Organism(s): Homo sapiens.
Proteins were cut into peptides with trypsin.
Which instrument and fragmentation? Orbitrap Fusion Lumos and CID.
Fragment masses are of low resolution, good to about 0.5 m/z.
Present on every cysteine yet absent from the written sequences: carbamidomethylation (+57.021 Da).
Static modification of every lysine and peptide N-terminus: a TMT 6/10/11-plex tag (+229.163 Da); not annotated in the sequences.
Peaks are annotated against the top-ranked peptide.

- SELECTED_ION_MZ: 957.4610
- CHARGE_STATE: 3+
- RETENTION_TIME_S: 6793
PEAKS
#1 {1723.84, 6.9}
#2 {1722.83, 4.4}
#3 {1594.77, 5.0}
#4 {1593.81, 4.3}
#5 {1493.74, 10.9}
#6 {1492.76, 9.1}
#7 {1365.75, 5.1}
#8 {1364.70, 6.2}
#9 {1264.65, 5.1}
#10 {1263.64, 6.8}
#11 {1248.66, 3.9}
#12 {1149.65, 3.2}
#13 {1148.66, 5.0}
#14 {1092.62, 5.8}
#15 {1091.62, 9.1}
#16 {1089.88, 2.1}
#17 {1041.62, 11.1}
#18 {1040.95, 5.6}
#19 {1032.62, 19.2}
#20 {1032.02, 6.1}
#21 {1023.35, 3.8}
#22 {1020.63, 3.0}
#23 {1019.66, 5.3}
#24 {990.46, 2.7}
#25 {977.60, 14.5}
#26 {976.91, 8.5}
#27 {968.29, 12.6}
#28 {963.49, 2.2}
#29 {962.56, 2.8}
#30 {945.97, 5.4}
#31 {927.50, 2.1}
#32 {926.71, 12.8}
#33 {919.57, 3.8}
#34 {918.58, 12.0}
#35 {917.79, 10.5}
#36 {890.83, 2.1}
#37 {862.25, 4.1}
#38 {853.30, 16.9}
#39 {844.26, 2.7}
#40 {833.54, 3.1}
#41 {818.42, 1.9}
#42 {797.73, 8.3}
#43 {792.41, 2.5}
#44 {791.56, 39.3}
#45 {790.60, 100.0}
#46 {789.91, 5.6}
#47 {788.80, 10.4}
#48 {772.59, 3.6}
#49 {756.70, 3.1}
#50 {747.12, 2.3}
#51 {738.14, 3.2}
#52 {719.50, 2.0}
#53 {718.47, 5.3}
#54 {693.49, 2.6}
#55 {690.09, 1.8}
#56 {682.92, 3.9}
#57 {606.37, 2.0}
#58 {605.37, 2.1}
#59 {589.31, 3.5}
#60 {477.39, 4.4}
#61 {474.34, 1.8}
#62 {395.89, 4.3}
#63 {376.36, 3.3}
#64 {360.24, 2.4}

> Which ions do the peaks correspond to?
376.36 y1+; 395.89 y5++; 474.34 b2+; 477.39 y2+; 589.31 y3-NH3+; 605.37 b3+; 682.92 b10++; 693.49 y4+; 718.47 b4+; 719.50 b4+ iso1; 747.12 b11++; 772.59 y5-H2O+; 788.80 b12-H2O++ or b12-NH3++; 790.60 y5+; 791.56 y5+ iso1; 797.73 b12++; 833.54 b5+; 917.79 b14-H2O++; 918.58 y6+; 919.57 y6+ iso1; 926.71 b14++; 945.97 y15-H2O++; 962.56 b6+; 963.49 b6+ iso1; 968.29 b15-H2O++; 976.91 b15++; 1032.02 b16-H2O++; 1040.95 b16++; 1091.62 b7+; 1092.62 b7+ iso1; 1263.64 b9+; 1264.65 b9+ iso1; 1364.70 b10+; 1365.75 b10+ iso1; 1492.76 b11+; 1593.81 b12+; 1594.77 b12+ iso1

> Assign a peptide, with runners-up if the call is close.
PFMLDEEGDTQTEETQPSETK (confidence 99%)

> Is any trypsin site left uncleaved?
No, none.

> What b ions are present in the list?
b2, b3, b4, b5, b6, b7, b9, b10, b11, b12, b14, b15 and b16.

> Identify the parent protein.
Eukaryotic translation initiation factor 2 subunit 2 (EIF2S2, P20042), residues 22 to 42.